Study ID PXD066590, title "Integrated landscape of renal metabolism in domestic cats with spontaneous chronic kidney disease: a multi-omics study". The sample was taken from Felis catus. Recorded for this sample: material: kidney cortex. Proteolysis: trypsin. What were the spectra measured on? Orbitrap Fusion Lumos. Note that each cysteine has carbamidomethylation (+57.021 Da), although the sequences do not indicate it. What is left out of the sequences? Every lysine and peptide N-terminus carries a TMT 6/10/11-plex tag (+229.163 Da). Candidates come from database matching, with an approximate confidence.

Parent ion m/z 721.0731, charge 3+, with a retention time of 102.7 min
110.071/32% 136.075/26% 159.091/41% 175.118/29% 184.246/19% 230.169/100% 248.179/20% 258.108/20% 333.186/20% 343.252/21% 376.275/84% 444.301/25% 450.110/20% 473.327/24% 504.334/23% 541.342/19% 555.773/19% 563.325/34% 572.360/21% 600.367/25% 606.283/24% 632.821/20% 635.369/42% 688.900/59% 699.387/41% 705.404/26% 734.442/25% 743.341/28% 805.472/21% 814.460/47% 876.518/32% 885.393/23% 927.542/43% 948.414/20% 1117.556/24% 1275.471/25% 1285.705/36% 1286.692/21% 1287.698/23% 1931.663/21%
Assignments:
tag ion	230.169
y1	376.275
b2	444.301
y2	504.334
b3	572.360
y3	635.369
y4	734.442
y5	805.472
b5	814.460
y6	876.518
b6	927.542
Best hit: TIQQNITEQAAVMQK, very strong
Precursor mass error: -0.2 ppm; Explained intensity: 38%; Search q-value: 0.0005; Organism: Felis catus; Stretches of unproven order: T1-I2, Q4-N5, T7-Q9